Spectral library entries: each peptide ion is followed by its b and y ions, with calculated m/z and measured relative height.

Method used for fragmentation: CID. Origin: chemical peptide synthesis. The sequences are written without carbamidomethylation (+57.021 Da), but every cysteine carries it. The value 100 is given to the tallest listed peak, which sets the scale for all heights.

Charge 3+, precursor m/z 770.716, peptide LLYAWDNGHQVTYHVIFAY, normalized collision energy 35
1042.487	100 <y(17)++>
955.981	57 <b(16)++>
925.436	20 <y(15)++>
960.955	20 <y(16)++>
832.397	8 <y(14)++>
762.382	6 <b(6)+>
400.187	5 <y(3)+>
649.320	4 <b(11)++>
749.398	4 <y(6)+>
1099.029	4 <y(18)++>
1013.509	3 <y(8)+>
699.844	3 <b(12)++>
461.276	2 <b(4)+>
253.118	2 <y(2)+>
717.862	2 <y(12)++>
647.355	2 <b(5)+>
390.239	2 <b(3)+>
227.175	2 <b(2)+>
689.351	2 <y(11)++>
513.271	1 <y(4)+>
912.461	1 <y(7)+>
876.425	1 <b(7)+>
556.792	1 <y(9)++>
1297.632	1 <b(11)+>
507.258	1 <y(8)++>
1070.505	1 <b(9)+>
612.339	1 <y(5)+>
1112.578	1 <y(9)+>
1240.636	1 <y(10)+>
774.883	1 <y(13)++>
1849.866	1 <y(15)+>
375.203	1 <y(6)++>
781.375	1 <b(13)++>
1561.743	1 <b(13)+>

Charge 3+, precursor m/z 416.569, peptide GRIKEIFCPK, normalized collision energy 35
551.265	100 <y(4)+>
551.297	100 <b(9)++>
455.309	55 <b(4)+>
292.679	44 <b(5)++>
349.221	37 <b(6)++>
404.196	33 <y(3)+>
664.349	33 <y(5)+>
244.166	25 <y(2)+>
584.352	20 <b(5)+>
327.214	16 <b(3)+>
502.771	14 <b(8)++>
214.130	14 <b(2)+>
332.678	12 <y(5)++>
793.391	9 <y(6)+>
276.136	9 <y(4)++>
397.199	4 <y(6)++>
228.158	4 <b(4)++>
147.113	4 <y(1)+>
697.436	3 <b(6)+>
517.789	2 <y(8)++>
422.756	2 <b(7)++>
461.247	2 <y(7)++>
595.839	1 <y(9)++>
844.504	1 <b(7)+>
1004.535	1 <b(8)+>
202.602	1 <y(3)++>
164.111	1 <b(3)++>
1034.570	1 <y(8)+>

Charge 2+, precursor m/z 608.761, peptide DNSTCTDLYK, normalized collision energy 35
799.365	100 <y(6)+>
987.445	82 <y(8)+>
900.413	59 <y(7)+>
578.188	58 <b(5)+>
494.226	55 <y(8)++>
639.335	50 <y(5)+>
551.248	47 <y(9)++>
230.077	38 <b(2)+>
400.186	36 <y(6)++>
310.176	36 <y(2)+>
538.287	25 <y(4)+>
1070.410	23 <b(9)+>
794.262	23 <b(7)+>
907.346	16 <b(8)+>
423.260	14 <y(3)+>
450.710	13 <y(7)++>
418.157	11 <b(4)+>
679.235	9 <b(6)+>
317.109	8 <b(3)+>
320.171	6 <y(5)++>

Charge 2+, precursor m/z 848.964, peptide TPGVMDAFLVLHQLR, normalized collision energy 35
749.914	100 <y(13)++>
553.320	59 <y(4)+>
666.405	59 <y(5)+>
765.473	39 <y(6)+>
1096.663	35 <y(9)+>
1342.730	33 <y(11)+>
878.557	33 <y(7)+>
798.440	32 <y(14)++>
1025.625	31 <y(8)+>
1211.690	26 <y(10)+>
672.302	19 <b(7)+>
819.371	16 <b(8)+>
1031.523	16 <b(10)+>
601.265	15 <b(6)+>
416.262	13 <y(3)+>
1281.666	11 <b(12)+>
1144.607	10 <b(11)+>
932.455	9 <b(9)+>
721.403	9 <y(12)++>
1522.809	7 <b(14)+>
355.198	6 <b(4)+>
1409.725	6 <b(13)+>
288.203	4 <y(2)+>
1498.820	4 <y(13)+>
761.908	4 <b(14)++>
606.348	3 <y(10)++>
548.835	3 <y(9)++>
486.238	3 <b(5)+>
705.366	2 <b(13)++>
256.129	2 <b(3)+>
1441.798	2 <y(12)+>
641.337	1 <b(12)++>
513.316	1 <y(8)++>

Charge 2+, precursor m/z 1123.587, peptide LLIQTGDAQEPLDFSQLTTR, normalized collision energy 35
1177.621	100 <y(10)+>
1306.664	34 <y(11)+>
1069.552	33 <b(10)+>
852.457	16 <y(7)+>
1505.759	15 <y(13)+>
1434.722	14 <y(12)+>
705.389	14 <y(6)+>
1677.808	12 <y(15)+>
967.484	12 <y(8)+>
1010.503	12 <y(18)++>
953.961	11 <y(17)++>
940.510	10 <b(9)+>
1778.856	10 <y(16)+>
1394.716	7 <b(13)+>
1541.785	6 <b(14)+>
812.451	5 <b(8)+>
1620.786	5 <y(14)+>
490.298	5 <y(4)+>
1869.959	5 <b(17)+>
1279.689	4 <b(12)+>
741.414	4 <b(7)+>
377.214	4 <y(3)+>
618.357	4 <y(5)+>
1756.875	3 <b(16)+>
569.366	2 <b(5)+>
1080.568	2 <y(9)+>
1628.817	2 <b(15)+>
889.931	2 <y(16)++>
1971.007	2 <b(18)+>
1067.045	1 <y(19)++>
468.318	1 <b(4)+>
626.387	1 <b(6)+>
1906.914	1 <y(17)+>
340.259	1 <b(3)+>
1166.605	1 <b(11)+>
839.408	1 <y(15)++>
753.383	1 <y(13)++>
717.865	1 <y(12)++>
589.314	1 <y(10)++>

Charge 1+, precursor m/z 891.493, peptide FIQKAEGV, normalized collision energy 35
717.393	100 <b(6)+>
588.350	45 <b(5)+>
774.414	32 <b(7)+>
389.218	21 <b(3)+>
503.282	19 <y(5)+>
517.313	18 <b(4)+>
631.341	12 <y(6)+>
261.160	2 <b(2)+>
744.425	1 <y(7)+>
375.187	1 <y(4)+>
304.150	1 <y(3)+>

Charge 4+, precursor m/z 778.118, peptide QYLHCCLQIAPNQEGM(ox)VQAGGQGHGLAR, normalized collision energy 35
911.934	100 <y(18)++>
608.292	46 <y(18)+++>
608.784	46 <b(9)++>
644.302	22 <b(10)++>
947.453	19 <y(19)++>
1003.995	11 <y(20)++>
552.242	11 <b(8)++>
631.971	9 <y(19)+++>
1287.597	6 <b(10)+>
742.357	3 <y(15)++>
669.666	3 <y(20)+++>
863.408	3 <y(17)++>
1068.024	3 <y(21)++>
677.836	2 <y(14)++>
1216.560	2 <b(9)+>
553.320	2 <y(5)+>
975.418	2 <b(7)+>
488.212	2 <b(7)++>
1103.476	1 <b(8)+>
806.386	1 <y(16)++>
749.850	1 <b(12)++>
750.047	1 <y(22)+++>
610.342	1 <y(6)+>
712.352	1 <y(21)+++>
537.927	1 <y(16)+++>
902.420	1 <y(25)+++>
940.115	1 <y(26)+++>
692.829	1 <b(11)++>
542.272	1 <b(4)+>
416.262	1 <y(4)+>
878.401	1 <b(14)++>
856.734	1 <y(24)+++>
852.443	1 <y(9)+>
862.333	1 <b(6)+>
702.303	1 <b(5)+>
923.481	1 <y(10)+>
426.725	1 <y(9)++>
649.325	1 <y(13)++>
1029.963	1 <b(17)++>
462.244	1 <y(10)++>
813.879	1 <b(13)++>
1124.566	1 <y(22)++>
1051.539	1 <y(11)+>
575.807	1 <y(12)++>
979.118	1 <b(27)+++>
526.273	1 <y(11)++>
495.241	1 <y(15)+++>
980.429	1 <b(16)++>
917.744	1 <b(25)+++>
452.226	1 <y(14)+++>
1129.511	1 <b(19)++>
575.941	1 <y(17)+++>
405.213	1 <b(3)+>
1150.608	1 <y(12)+>
398.215	1 <y(8)++>
795.422	1 <y(8)+>
994.469	1 <y(27)+++>
292.129	1 <b(2)+>
898.737	1 <b(24)+++>
431.670	1 <b(6)++>
738.401	1 <y(7)+>
803.390	1 <y(23)+++>
384.207	1 <y(12)+++>
955.439	1 <b(26)+++>
1354.664	1 <y(14)+>
305.675	1 <y(6)++>
1483.707	1 <y(15)+>
1186.533	1 <b(21)++>
1409.668	1 <y(26)++>
359.240	1 <y(3)+>
1384.650	1 <b(11)+>
351.185	1 <y(11)+++>
351.655	1 <b(5)++>
284.819	1 <y(9)+++>

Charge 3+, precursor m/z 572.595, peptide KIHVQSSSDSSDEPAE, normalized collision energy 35
784.863	100 <b(15)++>
700.818	56 <b(13)++>
316.150	20 <y(3)+>
749.344	5 <b(14)++>
636.297	4 <b(12)++>
560.220	4 <y(5)+>
535.267	2 <b(10)++>
219.098	2 <y(2)+>
445.193	1 <y(4)+>
647.252	1 <y(6)+>
478.314	1 <b(4)+>
491.751	1 <b(9)++>
734.284	1 <y(7)+>
578.783	1 <b(11)++>
693.404	1 <b(6)+>
737.800	1 <y(14)++>
390.722	1 <b(7)++>
379.245	1 <b(3)+>
434.238	1 <b(8)++>
606.372	1 <b(5)+>
867.468	1 <b(8)+>
242.186	1 <b(2)+>
982.495	1 <b(9)+>
849.311	1 <y(8)+>
303.690	1 <b(5)++>
780.436	1 <b(7)+>
347.206	1 <b(6)++>
936.343	1 <y(9)+>
1271.586	1 <b(12)+>
1110.407	1 <y(11)+>
1069.527	1 <b(10)+>
1023.375	1 <y(10)+>
1156.559	1 <b(11)+>
190.126	1 <b(3)++>
1238.465	1 <y(12)+>
1400.629	1 <b(13)+>

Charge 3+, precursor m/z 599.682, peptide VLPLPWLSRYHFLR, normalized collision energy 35
792.944	100 <y(12)++>
687.875	12 <y(10)++>
213.160	5 <b(2)+>
572.330	2 <y(4)+>
744.417	1 <y(11)++>
423.297	1 <b(4)+>
310.213	1 <b(3)+>
546.309	1 <y(8)++>
849.486	1 <y(13)++>
735.394	1 <y(5)+>
489.767	1 <y(7)++>
520.349	1 <b(5)+>
435.271	1 <y(3)+>
819.513	1 <b(7)+>
811.964	1 <b(13)++>
755.422	1 <b(12)++>
706.429	1 <b(6)+>
288.203	1 <y(2)+>
613.358	1 <b(10)++>
446.251	1 <y(6)++>
681.888	1 <b(11)++>
368.200	1 <y(5)++>
286.669	1 <y(4)++>
175.119	1 <y(1)+>
906.545	1 <b(8)+>
218.139	1 <y(3)++>
891.495	1 <y(6)+>
1062.646	1 <b(9)+>
1487.827	1 <y(11)+>

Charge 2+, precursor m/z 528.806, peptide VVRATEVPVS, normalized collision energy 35
755.441	100 <b(7)+>
476.285	92 <b(9)++>
302.171	48 <y(3)+>
426.751	38 <b(8)++>
656.373	9 <b(6)+>
401.239	8 <y(4)+>
951.562	2 <b(9)+>
852.494	2 <b(8)+>
858.468	2 <y(8)+>
378.224	1 <b(7)++>
355.245	1 <b(3)+>
702.367	1 <y(7)+>
205.118	1 <y(2)+>
631.330	1 <y(6)+>
199.144	1 <b(2)+>
957.536	1 <y(9)+>
429.738	1 <y(8)++>